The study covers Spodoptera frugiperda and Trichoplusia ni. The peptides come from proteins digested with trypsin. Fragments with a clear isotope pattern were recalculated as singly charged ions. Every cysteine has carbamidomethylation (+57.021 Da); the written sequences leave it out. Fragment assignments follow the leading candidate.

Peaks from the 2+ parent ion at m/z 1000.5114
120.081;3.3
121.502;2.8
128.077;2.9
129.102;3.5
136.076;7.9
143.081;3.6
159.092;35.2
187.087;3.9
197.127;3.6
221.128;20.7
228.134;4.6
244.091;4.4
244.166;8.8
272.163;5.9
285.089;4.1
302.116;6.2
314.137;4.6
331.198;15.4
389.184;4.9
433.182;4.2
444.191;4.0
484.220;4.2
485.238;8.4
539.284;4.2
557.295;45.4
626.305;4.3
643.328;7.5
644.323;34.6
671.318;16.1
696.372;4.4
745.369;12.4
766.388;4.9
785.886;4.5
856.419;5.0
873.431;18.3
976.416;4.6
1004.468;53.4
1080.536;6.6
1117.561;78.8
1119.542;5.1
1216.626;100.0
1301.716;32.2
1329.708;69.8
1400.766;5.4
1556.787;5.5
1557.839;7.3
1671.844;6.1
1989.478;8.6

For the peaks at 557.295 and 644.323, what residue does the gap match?
The residue mass of serine (S) is 87.032, which matches the gap of 87.028.

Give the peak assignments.
- y11+, 1216.626
- y10+, 1117.561
- y12+, 1329.708
- y9+, 1004.468
- y5+, 557.295
- imm. W, 159.092
- y6+, 644.323
- y8+, 873.431
- b7+, 671.318
- y3+, 331.198
- y7+, 745.369
- y2+, 244.166
- WN(deam) internal, 302.116
- y16+, 1671.844
- y8-NH3+, 856.419
- b8-H2O+, 766.388
- SPE internal, 314.137
- GGL internal, 228.134
- y6-H2O+, 626.305
- y5-H2O+, 539.284
- b4+, 444.191
- b2+, 143.081
- y1-H2O+, 129.102

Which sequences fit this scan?
AAWN(deam)GGLIVLMQTSPESPK (prob. 0.98)

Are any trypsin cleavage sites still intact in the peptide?
No, none.

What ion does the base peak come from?
The ion at m/z 1216.626 is y11+, corresponding to the last 11 residues (VLMQTSPESPK), charge 1+.

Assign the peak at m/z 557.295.
The identity of the m/z 557.295 peak is y5+: the last 5 residues (PESPK), charge 1+.